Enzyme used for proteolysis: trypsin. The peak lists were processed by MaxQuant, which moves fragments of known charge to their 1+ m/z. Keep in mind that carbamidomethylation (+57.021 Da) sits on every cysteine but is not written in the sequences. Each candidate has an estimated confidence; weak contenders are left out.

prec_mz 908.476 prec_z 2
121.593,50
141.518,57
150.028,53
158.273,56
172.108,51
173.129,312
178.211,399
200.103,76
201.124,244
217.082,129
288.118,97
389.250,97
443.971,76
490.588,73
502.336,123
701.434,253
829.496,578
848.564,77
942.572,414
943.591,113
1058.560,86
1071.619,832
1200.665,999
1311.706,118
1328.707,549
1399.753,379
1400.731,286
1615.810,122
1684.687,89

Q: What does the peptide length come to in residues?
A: Residue count: 16.

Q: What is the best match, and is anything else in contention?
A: SLSEAQEELQAQILTR
Estimated confidence: very strong
Other candidates: nothing close

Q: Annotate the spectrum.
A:
internal AQ-CO 172.11
a2 173.13
internal AQ 200.10
b2 201.12
internal SE 217.08
internal SEA 288.12
y3 389.25
y4 502.34
y6 701.43
y7 829.50
y8 942.57
y9 1071.62
y10 1200.67
y11-NH3 1311.71
y11 1328.71
y12 1399.75
y14 1615.81

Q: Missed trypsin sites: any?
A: There are none.

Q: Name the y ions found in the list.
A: y3, y4, y6, y7, y8, y9, y10, y11, y12 and y14.

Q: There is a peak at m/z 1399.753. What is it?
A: Peak m/z 1399.753 -> y12: the last 12 residues (AQEELQAQILTR), charge 1+.